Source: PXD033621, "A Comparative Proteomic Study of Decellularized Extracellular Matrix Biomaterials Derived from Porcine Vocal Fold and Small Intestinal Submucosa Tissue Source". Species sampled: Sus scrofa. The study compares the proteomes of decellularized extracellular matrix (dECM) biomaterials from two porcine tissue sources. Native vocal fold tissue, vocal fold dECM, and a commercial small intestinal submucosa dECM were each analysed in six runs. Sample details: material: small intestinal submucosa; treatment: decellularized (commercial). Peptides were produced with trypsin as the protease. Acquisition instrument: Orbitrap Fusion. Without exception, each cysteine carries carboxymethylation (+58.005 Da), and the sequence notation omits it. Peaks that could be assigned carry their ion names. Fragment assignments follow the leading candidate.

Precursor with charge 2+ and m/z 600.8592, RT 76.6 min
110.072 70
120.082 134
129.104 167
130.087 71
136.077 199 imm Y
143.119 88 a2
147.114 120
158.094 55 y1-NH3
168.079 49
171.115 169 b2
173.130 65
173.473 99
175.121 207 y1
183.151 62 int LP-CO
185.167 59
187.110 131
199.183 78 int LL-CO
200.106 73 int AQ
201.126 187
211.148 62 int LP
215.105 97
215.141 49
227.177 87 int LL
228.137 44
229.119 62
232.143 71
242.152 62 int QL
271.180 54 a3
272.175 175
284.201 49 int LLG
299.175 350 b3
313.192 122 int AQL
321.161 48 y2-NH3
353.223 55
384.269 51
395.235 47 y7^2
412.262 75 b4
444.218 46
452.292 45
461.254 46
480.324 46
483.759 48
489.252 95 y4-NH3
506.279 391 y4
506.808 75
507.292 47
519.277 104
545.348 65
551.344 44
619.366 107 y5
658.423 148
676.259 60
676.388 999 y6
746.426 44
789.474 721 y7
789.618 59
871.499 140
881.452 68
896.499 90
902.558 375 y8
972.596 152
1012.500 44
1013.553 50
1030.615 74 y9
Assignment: VAQLLGLPAYR (prob. 99%)
Modified residues: none; Formula: C56H93N15O14; Calculated monoisotopic mass: 1199.7026 Da; Share of listed intensity explained: 59%; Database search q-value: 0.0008; Neutral mass: 1199.704 Da